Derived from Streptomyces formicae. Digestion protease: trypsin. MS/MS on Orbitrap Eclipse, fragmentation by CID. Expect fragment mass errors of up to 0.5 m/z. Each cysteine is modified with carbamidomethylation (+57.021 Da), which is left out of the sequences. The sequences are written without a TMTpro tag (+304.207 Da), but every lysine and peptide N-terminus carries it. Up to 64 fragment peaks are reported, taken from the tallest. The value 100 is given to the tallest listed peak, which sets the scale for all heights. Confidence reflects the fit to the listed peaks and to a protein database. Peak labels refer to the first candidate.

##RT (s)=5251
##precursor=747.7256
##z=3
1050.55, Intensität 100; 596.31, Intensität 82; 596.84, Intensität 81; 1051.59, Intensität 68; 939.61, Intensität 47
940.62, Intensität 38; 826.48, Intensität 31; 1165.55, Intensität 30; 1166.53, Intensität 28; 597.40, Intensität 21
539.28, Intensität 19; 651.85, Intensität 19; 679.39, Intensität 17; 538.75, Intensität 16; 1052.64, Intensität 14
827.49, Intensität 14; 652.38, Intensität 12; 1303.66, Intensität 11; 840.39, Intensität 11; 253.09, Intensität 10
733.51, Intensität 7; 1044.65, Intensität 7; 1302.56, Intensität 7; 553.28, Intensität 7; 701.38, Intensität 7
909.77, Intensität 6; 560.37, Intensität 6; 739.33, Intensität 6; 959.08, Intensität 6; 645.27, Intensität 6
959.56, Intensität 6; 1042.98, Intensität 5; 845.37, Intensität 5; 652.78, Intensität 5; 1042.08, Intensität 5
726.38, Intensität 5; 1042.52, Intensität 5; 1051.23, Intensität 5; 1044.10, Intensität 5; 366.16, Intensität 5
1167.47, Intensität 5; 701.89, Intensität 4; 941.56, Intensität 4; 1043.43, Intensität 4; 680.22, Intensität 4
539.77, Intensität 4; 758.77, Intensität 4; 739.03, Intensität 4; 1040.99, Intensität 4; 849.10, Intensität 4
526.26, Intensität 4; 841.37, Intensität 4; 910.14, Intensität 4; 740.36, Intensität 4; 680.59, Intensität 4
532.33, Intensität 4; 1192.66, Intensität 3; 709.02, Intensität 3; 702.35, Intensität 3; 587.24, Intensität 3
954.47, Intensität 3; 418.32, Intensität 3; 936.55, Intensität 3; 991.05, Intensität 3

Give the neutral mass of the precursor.
(m/z − 1.00728) × 3 = 2240.155 Da.

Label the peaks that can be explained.
553.28 = y4; 739.33 = y6 +GE; 840.39 = y7 +T; 1050.55 = y9 +PI; 1165.55 = y10 +D; 1302.56 = y11 +H; 651.85 = y11++; 418.32 = b1 +I; 532.33 = b2 +N; 679.39 = b3 +F; 826.48 = b4 +F; 939.61 = b5 +I; 539.28 = b6++ +H; 596.31 = b7++ +D; 701.38 = b9++ +PI; 680.22 = b3 M+1; 827.49 = b4 M+1; 841.37 = y7 M+1; 1166.53 = y10 M+1

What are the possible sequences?
1. INFFIHDPITGEQYSR [confident]

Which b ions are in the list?
b1, b2, b3, b4, b5, b6, b7 and b9.

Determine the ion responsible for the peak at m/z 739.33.
m/z 739.33 is due to y6, that is, the last 6 residues (GEQYSR), charge 1+.